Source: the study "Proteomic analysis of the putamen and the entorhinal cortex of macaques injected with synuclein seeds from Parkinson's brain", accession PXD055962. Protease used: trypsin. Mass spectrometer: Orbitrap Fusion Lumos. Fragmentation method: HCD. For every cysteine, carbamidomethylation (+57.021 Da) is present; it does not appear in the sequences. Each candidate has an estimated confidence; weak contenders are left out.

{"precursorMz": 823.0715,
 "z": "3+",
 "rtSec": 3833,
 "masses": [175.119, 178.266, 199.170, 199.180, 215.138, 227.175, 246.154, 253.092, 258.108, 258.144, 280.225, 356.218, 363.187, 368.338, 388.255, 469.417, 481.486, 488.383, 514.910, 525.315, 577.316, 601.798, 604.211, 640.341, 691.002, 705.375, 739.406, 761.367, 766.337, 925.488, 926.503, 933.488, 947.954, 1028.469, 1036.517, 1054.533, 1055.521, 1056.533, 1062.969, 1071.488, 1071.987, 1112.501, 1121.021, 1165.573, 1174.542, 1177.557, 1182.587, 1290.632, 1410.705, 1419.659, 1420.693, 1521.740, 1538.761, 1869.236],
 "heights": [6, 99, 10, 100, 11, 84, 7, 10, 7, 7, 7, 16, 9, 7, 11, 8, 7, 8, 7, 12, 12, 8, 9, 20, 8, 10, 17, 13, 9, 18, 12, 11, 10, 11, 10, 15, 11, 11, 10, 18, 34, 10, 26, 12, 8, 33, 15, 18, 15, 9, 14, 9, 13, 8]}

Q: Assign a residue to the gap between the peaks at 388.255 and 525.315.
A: A residue mass of 137.059, that of histidine (H), matches the observed gap of 137.060.

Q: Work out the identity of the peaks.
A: y3+ 388.255, y4+ 525.315, y5+ 640.341, y6+ 739.406, y7+ 925.488, y8+ 1054.533, y9+ 1182.587, y11+ 1410.705, y12+ 1538.761, y15++ 947.954, y17++ 1071.488, y18++ 1121.021, y19++ 1177.557, b2+ 227.175, y2-NH3+ 258.144, y8-H2O+ 1036.517, y9-NH3+ 1165.573, y12-NH3+ 1521.740, y12-NH3++ 761.367, y17-NH3++ 1062.969, y18-NH3++ 1112.501, a2+ 199.180, int DH 253.092, int QE 258.108, y17++ isotope 1071.987

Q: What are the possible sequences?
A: ILVSCNNQQDLQEWVDHLQK [near certain]

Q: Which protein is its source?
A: Rho guanine nucleotide exchange factor 7 (ARHGEF7, A0A2I3LIR2, Papio anubis), residues 535 to 554.

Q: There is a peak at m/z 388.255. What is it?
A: The ion observed at m/z 388.255 is y3+. It represents the last 3 residues (LQK), charge 1+.

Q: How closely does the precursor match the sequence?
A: Against the calculated m/z of 823.0727, the error is -1.4 ppm.

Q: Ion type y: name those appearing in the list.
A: y3, y4, y5, y6, y7, y8, y9, y11, y12, y15, y17, y18 and y19.